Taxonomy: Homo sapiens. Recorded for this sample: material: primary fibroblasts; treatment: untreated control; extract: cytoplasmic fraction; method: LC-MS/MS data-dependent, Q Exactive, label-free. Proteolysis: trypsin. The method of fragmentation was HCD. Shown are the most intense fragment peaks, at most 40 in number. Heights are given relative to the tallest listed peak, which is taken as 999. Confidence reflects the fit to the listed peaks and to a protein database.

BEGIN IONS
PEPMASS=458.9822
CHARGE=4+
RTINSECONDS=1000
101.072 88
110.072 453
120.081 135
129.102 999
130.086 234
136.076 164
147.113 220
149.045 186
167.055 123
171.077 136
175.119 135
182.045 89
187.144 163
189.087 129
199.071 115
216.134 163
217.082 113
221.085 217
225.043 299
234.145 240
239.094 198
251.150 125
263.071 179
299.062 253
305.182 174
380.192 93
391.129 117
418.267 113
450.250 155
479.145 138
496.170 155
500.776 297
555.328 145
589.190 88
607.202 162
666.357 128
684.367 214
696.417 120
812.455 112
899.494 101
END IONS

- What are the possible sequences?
  1. TDM[+15.9949]DQIITSKEHLASK (0.99)

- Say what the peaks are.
  - y1-18, 129.102
- imm(H), 110.072
- y9^2, 500.776
- y2, 234.145
- y1-17, 130.086
- y1, 147.113
- y6, 684.367
- internal DM[+15.9949], 263.071
- y3, 305.182
- y2-18, 216.134
- b5, 607.202
- y8^2, 450.250
- y5, 555.328
- b4, 479.145
- a2, 189.087
- y6-18, 666.357
- internal HL, 251.150
- internal M[+15.9949]DQ, 391.129
- b2-18, 199.071
- b2, 217.082
- y4, 418.267
- y7, 812.455
- y8, 899.494
- internal EHL, 380.192
- b5-18, 589.190
- imm(Q), 101.072

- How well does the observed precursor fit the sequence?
  With a calculated m/z of 458.9819, the error comes to +0.6 ppm.